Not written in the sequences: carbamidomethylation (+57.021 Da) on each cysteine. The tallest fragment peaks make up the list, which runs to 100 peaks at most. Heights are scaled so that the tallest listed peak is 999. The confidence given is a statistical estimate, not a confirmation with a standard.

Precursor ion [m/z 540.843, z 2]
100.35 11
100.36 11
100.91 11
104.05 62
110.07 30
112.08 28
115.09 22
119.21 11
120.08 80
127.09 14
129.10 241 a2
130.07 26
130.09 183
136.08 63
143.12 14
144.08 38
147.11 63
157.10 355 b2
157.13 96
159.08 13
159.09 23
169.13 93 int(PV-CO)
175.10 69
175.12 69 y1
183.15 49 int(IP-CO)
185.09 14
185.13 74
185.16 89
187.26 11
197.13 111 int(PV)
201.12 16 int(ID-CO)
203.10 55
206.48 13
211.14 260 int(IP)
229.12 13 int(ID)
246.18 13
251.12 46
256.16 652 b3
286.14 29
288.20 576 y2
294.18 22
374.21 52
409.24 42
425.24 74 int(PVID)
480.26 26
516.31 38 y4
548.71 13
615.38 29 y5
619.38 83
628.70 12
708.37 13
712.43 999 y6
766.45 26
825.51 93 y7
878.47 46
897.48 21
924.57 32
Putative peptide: GVVIPVIDLR, probability 0.99
Mods: none; Calculated monoisotopic mass: 1079.6703 Da; Explained intensity: 70%; Bonds covered: 7 of 9; Observed mass: 1079.671 Da; Order taken from the database: G1-V2, I7-D8

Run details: The protease here was trypsin. The peptides were measured on Q Exactive. The peak lists were processed by MaxQuant, which moves fragments of known charge to their 1+ m/z.